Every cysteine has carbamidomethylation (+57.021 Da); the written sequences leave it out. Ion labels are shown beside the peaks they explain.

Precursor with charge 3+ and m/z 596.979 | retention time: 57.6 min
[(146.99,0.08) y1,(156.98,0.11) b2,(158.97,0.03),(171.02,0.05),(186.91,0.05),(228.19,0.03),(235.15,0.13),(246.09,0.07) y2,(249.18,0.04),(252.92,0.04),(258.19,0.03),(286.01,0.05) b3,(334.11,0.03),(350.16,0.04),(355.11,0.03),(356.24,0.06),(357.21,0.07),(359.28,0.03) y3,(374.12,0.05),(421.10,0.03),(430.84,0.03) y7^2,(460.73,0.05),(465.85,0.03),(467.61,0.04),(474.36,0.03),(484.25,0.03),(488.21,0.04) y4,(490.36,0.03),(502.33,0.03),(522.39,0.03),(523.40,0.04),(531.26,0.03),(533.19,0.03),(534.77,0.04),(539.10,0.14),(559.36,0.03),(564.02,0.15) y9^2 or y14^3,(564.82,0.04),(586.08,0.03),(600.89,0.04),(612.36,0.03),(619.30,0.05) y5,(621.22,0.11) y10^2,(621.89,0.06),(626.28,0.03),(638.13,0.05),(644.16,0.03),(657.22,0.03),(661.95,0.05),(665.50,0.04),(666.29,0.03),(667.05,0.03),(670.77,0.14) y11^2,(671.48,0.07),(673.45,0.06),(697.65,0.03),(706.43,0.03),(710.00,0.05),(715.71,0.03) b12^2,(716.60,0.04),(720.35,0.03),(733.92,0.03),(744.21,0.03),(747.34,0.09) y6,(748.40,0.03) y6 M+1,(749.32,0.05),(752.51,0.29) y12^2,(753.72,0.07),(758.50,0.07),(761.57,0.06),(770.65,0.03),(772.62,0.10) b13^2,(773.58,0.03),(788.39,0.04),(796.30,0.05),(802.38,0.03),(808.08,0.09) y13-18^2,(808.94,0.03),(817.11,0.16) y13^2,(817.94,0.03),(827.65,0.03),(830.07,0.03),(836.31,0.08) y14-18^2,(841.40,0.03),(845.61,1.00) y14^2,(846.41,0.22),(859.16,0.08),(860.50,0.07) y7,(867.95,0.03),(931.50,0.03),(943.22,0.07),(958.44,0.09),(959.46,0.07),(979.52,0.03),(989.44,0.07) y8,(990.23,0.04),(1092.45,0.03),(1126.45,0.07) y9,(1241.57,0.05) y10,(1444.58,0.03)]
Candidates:
  VGEYVDHEIKMELVK, probability 99%
Mods: none
Share of listed intensity explained: 47%
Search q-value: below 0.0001
Taxon: Filifactor alocis
Neutral mass: 1787.915 Da
Residues whose order the peaks leave open: none

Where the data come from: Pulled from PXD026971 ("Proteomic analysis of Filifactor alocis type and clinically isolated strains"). Sample from Filifactor alocis. Sample details: material: cells; medium: fastidious anaerobe agar; time: 3 days; extract: tryptic digest (PreOmics iST). Protease used: trypsin. The instrument in this experiment was Orbitrap Fusion; ions were fragmented by HCD. Fragments were measured at unit resolution, so match them within 0.5 m/z.